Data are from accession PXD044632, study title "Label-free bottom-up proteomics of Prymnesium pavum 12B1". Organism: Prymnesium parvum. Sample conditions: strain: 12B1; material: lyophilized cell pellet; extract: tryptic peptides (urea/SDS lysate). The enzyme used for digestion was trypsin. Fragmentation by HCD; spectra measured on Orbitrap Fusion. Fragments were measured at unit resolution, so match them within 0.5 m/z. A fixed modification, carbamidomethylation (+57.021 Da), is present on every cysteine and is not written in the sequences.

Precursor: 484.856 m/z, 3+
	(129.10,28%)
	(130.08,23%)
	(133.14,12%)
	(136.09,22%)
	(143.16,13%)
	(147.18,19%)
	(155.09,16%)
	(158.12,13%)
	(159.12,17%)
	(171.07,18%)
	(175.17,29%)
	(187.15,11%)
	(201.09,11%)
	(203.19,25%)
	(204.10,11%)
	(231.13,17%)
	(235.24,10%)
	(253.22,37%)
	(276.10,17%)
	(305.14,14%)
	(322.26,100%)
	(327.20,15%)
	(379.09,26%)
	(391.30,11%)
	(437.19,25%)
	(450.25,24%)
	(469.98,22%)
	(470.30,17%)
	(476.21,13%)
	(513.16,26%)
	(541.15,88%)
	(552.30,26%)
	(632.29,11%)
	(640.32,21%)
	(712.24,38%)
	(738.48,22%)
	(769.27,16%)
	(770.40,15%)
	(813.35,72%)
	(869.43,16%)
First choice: HDGCAVTCDDFR (very high)
Formula: C57H85N19O22S2; Backbone bonds with an ion: 9 of 11; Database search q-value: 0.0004; Neutral mass: 1451.546 Da; Stretches of unproven order: H1-D2, G3-C4
Labelled peaks:
	(129.10,28%) (?)
	(130.08,23%) (?)
	(133.14,12%) (?)
	(136.09,22%) (?)
	(143.16,13%) (?)
	(147.18,19%) (?)
	(155.09,16%) (?)
	(158.12,13%) (y1-17)
	(159.12,17%) (?)
	(171.07,18%) (?)
	(175.17,29%) (y1)
	(187.15,11%) (?)
	(201.09,11%) (?)
	(203.19,25%) (?)
	(204.10,11%) (?)
	(231.13,17%) (?)
	(235.24,10%) (?)
	(253.22,37%) (b2)
	(276.10,17%) (?)
	(305.14,14%) (y2-17)
	(322.26,100%) (y2)
	(327.20,15%) (?)
	(379.09,26%) (?)
	(391.30,11%) (?)
	(437.19,25%) (y3)
	(450.25,24%) (?)
	(469.98,22%) (?)
	(470.30,17%) (b4)
	(476.21,13%) (?)
	(513.16,26%) (?)
	(541.15,88%) (b5)
	(552.30,26%) (y4)
	(632.29,11%) (?)
	(640.32,21%) (b6)
	(712.24,38%) (y5)
	(738.48,22%) (?)
	(769.27,16%) (?)
	(770.40,15%) (?)
	(813.35,72%) (y6)
	(869.43,16%) (?)